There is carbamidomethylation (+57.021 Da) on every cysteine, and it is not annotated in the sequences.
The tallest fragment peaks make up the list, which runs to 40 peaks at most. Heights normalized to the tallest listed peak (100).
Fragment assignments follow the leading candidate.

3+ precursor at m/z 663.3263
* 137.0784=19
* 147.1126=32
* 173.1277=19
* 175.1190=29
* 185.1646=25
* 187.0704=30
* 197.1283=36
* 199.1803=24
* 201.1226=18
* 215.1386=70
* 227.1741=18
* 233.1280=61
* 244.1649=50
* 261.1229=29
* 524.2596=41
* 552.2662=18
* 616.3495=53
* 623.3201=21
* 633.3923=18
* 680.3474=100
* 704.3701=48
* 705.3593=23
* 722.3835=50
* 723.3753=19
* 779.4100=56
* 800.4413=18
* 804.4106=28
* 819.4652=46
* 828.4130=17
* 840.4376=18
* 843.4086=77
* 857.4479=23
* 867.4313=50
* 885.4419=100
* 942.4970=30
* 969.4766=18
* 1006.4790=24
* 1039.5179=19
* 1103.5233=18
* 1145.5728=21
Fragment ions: y6 at 680.35, b7 at 885.44, y7 at 843.41, a2 at 215.14, internal-YP-CO at 233.13, y7-CH4SO at 779.41, y6-CH4SO at 616.35, b7-H2O at 867.43, b6 at 722.38, b6-H2O at 704.37, y4 at 524.26, y1 at 147.11, internal-YP at 261.12, internal-IL-CO at 199.18, y8 at 1006.48, b6-NH3 at 705.36, a7 at 857.45, b9 at 1145.57, y5 at 623.32, y9²⁺ at 552.27, internal-IL at 227.17, y9 at 1103.52
Potential peptides:
- EILHTQYPYYGVMM[Oxidation]VK (confidence 65%)
- EILHTQYPYYGVM[Oxidation]MVK (confidence 30%)

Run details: Proteins were digested with trypsin.